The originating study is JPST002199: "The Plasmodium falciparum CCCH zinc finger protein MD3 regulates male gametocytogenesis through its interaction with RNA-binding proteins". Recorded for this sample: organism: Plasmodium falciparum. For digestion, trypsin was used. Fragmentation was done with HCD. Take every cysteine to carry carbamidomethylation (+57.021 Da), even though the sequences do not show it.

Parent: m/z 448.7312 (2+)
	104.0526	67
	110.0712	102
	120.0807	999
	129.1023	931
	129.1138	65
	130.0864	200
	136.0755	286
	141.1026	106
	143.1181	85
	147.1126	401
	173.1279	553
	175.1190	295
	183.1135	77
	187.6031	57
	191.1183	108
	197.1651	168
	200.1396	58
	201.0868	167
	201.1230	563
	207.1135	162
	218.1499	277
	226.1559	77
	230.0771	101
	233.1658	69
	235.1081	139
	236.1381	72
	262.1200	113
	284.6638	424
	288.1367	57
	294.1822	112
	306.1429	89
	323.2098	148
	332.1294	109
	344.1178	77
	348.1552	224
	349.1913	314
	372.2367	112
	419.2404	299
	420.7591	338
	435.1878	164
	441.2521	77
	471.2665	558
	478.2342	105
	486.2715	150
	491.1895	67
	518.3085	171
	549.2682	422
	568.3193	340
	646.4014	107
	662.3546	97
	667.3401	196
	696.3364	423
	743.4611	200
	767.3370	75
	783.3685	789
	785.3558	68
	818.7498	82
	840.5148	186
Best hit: ISFAEMAK - 0.99
Molecular formula: C40H65N9O12S
Monoisotopic mass: 895.4473 Da
Explained intensity: 56%
Bonds covered: 7 of 7
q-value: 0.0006
Precursor neutral mass: 895.448 Da
Assigned peaks: imm. M at 104.05, imm. F at 120.08, y(1)-H2O at 129.10, y(1)-NH3 at 130.09, y(1) at 147.11, a(2) at 173.13, b(2)-H2O at 183.11, y(2)-H2O at 200.14, int AE at 201.09, b(2) at 201.12, int SF-CO at 207.11, y(2) at 218.15, int SF at 235.11, int SFA at 306.14, int AEM at 332.13, int FAE at 348.16, y(3) at 349.19, int SFAE at 435.19, y(4) at 478.23, y(5) at 549.27, y(6) at 696.34, y(7) at 783.37